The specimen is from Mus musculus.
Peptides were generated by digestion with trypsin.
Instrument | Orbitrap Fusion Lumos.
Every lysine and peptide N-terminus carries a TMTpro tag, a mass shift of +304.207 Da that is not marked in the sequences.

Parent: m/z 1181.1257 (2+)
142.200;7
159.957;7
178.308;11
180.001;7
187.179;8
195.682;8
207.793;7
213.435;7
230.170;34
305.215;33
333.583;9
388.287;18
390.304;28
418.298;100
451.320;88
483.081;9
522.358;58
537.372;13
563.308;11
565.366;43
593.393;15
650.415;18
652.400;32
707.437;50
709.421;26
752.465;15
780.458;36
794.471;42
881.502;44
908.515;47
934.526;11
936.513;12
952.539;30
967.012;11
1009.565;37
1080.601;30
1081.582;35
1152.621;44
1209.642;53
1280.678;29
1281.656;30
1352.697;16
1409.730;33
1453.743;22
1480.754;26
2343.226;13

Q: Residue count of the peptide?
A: The peptide has 19 residues.

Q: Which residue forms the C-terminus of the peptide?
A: K, that is, lysine.

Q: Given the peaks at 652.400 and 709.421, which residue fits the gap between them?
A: Difference 57.021, in line with glycine (G) (residue mass 57.021).

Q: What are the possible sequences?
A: LFSGAQTAEAEASSGGAAK
Conf.: 99%
Next best: none close

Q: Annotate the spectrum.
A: tag ion (305.215), a1 (390.304), b1 (418.298), y1 (451.320), y2 (522.358), a2 (537.372), b2 (565.366), y3 (593.393), y4 (650.415), b3 (652.400), y5 (707.437), b4 (709.421), a5 (752.465), b5 (780.458), y6 (794.471), y7 (881.502), b6 (908.515), y8-H2O (934.526), y8 (952.539), b7 (1009.565), b8 (1080.601), y9 (1081.582), y10 (1152.621), b9 (1209.642), b10 (1280.678), y11 (1281.656), y12 (1352.697), b11 (1409.730), y13 (1453.743), b12 (1480.754)

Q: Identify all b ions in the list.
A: b1, b2, b3, b4, b5, b6, b7, b8, b9, b10, b11 and b12.

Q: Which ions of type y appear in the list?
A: y1, y2, y3, y4, y5, y6, y7, y8, y9, y10, y11, y12 and y13.

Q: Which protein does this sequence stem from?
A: Myosin-2 (Myh2, G3UW82), residues 623 to 641.